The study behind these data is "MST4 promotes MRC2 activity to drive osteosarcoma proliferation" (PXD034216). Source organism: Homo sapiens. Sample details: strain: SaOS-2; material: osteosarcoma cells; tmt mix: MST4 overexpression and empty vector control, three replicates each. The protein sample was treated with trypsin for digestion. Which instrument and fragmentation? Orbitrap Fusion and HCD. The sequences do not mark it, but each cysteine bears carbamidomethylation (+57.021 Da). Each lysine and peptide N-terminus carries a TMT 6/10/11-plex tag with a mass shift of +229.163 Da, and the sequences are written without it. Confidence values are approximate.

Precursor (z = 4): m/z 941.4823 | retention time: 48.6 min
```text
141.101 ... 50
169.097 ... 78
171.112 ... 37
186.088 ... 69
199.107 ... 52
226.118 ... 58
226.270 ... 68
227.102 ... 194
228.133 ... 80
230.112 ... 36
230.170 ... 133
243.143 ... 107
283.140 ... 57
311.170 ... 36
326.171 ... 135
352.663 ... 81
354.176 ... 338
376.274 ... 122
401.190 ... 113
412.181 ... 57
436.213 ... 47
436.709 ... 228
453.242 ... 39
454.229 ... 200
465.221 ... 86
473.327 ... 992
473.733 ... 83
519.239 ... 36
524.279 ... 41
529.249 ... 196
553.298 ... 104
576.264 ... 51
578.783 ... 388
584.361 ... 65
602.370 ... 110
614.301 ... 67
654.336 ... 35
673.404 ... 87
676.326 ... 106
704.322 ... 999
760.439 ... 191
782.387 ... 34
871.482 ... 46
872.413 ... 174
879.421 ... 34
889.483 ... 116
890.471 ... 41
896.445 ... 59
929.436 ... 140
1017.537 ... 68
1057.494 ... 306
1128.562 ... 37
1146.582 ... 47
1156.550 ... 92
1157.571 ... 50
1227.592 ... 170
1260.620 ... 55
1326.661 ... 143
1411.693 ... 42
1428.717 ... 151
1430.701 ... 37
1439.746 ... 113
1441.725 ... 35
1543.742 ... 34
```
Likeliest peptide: ECGQPAGQVAVLPEVQVTQNPANEQESAEPK
Estimated probability: 99%
Competing matches: none close
Molecular formula: C154[13C]8H262N42[15N]2O56S; Precursor mass error: +1.7 ppm; Explained intensity: 77%; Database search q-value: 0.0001; Precursor neutral mass: 3761.900 Da
Fragment ions: b4 at 704.322 | y2 at 473.327 | int(GQPA) at 354.176 | b8 at 1057.494 | int(PEVQ) at 454.229 | int(PE) at 227.102 | y5 at 760.439 | b6 at 872.413 | b10 at 1227.592 | y11 at 1428.717 | b11 at 1326.661 | b7 at 929.436 | int(PEV) at 326.171 | intact tag at 230.170 | y1 at 376.274 | y6 at 889.483 | b12 at 1439.746 | y3 at 602.370 | a4 at 676.326 | int(PEVQV) at 553.298 | b9 at 1156.550 | y4 at 673.404 | int(QV) at 228.133 | int(PA) at 169.097 | int(GQ) at 186.088 | y7 at 1017.537 | y3-H2O at 584.361 | int(QP) at 226.118 | int(GQP) at 283.140 | int(PANE) at 412.181 | y9 at 1260.620 | int(PE-CO) at 199.107 | b3 at 576.264 | int(PA-CO) at 141.101 | y8 at 1146.582 | y6-H2O at 871.482 | y11-NH3 at 1411.693 | int(PAGQVA) at 524.279 | int(PAGQV) at 453.242 | y8-H2O at 1128.562 | int(VA) at 171.112 | b2 at 519.239 | int(TQ) at 230.112